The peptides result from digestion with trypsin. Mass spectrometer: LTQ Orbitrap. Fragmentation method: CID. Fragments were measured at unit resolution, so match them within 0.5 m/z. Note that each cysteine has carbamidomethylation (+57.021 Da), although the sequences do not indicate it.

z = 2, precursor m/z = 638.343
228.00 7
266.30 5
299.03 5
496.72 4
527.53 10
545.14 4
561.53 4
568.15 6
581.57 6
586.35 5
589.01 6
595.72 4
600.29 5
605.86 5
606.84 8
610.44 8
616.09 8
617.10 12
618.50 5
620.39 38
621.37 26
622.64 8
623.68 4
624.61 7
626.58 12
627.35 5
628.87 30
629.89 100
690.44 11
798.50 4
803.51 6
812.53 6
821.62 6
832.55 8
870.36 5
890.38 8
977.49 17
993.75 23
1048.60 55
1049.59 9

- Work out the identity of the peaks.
  y(6) at 690.44 | y(7) at 803.51 | y(8) at 890.38 | y(9) at 977.49 | y(10) at 1048.60 | b(2) at 228.00 | b(3) at 299.03 | b(6) at 586.35 | b(6)-H2O at 568.15 | b(8)-H2O at 798.50 | b(9)-NH3 at 870.36 | p-H2O++ at 628.87 | y(10) isotope at 1049.59

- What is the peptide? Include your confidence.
  VQASSITEALEK - 99%

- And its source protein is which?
  Cytoplasmic dynein 2 heavy chain 1 (Tb11.02.0030, Q386R7), residues 3473 to 3484.

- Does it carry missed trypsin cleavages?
  No site was missed.

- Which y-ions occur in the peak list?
  y6, y7, y8, y9 and y10.

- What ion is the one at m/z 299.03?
  The peak at m/z 299.03 is b(3): the first 3 residues (VQA), charge 1+.